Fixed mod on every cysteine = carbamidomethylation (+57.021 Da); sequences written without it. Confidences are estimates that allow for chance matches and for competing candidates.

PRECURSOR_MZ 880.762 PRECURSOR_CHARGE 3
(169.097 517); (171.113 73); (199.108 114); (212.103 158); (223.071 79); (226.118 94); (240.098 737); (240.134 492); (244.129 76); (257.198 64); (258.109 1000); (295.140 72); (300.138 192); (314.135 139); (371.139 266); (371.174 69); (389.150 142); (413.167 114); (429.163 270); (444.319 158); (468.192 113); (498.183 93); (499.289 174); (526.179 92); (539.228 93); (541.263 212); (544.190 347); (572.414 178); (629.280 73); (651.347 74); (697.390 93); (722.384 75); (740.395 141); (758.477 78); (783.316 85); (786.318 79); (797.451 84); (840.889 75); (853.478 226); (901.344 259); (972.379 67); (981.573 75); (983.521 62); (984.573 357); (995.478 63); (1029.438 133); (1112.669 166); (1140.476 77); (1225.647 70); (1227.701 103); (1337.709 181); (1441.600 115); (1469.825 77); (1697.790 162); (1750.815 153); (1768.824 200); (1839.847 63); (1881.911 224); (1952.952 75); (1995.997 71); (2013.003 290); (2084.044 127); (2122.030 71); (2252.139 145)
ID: EQMPAAPTDDDLEDKPEADKKALL [90%]
Mods: none; Elemental formula: C112H182N28O43S; Intensity explained: 55%; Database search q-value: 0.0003; Protein match: Pleiotropic regulator 1 (plrg-1, G5EEL2); Residues: 10-33; Measured neutral mass: 2639.264 Da; Residues whose order the peaks leave open: E1-Q2, P4-A5, P7-D11, L12-E13, P16-E17, A18-D19, K21-L24
Peak annotations: 240.098 b_2-H2O | 240.134 internal PAA | 258.109 b_2 | 300.138 internal MPA | 314.135 internal PTD | 371.139 b_3-H2O | 371.174 internal MPAA | 389.150 b_3 | 413.167 internal PEAD | 429.163 internal PTDD | 444.319 y_4 | 468.192 b_4-H2O | 539.228 b_5-H2O | 541.263 internal PEADK | 544.190 internal PTDDD | 572.414 y_5 | 758.477 y_7 | 984.573 y_9 | 1112.669 y_10 | 1227.701 y_11 | 1469.825 y_13 | 2013.003 y_18 | 2084.044 y_19 | 2252.139 y_21

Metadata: The sample originates from Caenorhabditis elegans. The protease used was chymotrypsin.